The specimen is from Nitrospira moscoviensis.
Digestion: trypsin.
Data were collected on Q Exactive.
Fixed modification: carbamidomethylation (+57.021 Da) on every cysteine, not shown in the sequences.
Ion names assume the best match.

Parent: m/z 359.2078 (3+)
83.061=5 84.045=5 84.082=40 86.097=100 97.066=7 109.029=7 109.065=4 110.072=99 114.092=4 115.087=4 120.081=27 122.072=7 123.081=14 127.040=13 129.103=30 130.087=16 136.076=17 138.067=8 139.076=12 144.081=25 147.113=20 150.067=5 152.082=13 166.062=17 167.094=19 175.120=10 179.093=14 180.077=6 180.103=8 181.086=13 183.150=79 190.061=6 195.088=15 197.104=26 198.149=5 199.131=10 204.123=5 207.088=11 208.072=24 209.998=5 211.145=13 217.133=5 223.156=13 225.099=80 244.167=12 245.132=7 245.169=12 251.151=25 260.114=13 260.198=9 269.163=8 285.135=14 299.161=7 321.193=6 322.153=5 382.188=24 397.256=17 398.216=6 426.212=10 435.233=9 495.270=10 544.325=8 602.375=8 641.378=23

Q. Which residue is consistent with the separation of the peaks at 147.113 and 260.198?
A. Gap of 113.085 observed, consistent with residue mass 113.084 for leucine or isoleucine (L/I).

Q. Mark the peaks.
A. 147.113 [y1 +K] | 260.198 [y2 +L] | 397.256 [y3 +H] | 199.131 [y3 2+] | 544.325 [y4 +F] | 641.378 [y5 +P] | 321.193 [y5 2+] | 225.099 [b2 +SH] | 322.153 [b3 +P] | 435.233 [b4 +L] | 129.103 [y1-H2O] | 130.087 [y1-NH3] | 207.088 [b2-H2O] | 197.104 [a2] | 183.150 [internal PL-CO] | 211.145 [internal PL] | 223.156 [internal HL-CO] | 251.151 [internal HL] | 285.135 [internal FH] | 382.188 [internal PFH] | 398.216 [internal FHL] | 495.270 [internal LPFH] | 84.082 [imm. K-NH3] | 86.097 [imm. L/I] | 110.072 [imm. H] | 120.081 [imm. F]

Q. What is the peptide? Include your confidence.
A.
#1 SHPLPFHLK | 99%

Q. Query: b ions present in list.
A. b2, b3 and b4.

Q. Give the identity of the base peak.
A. m/z 86.097: imm. L/I, the immonium ion of leucine or isoleucine.

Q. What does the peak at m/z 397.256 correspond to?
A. It is y3 at m/z 397.256: the last 3 residues (HLK), charge 1+.

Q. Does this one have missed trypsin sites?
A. No site was missed.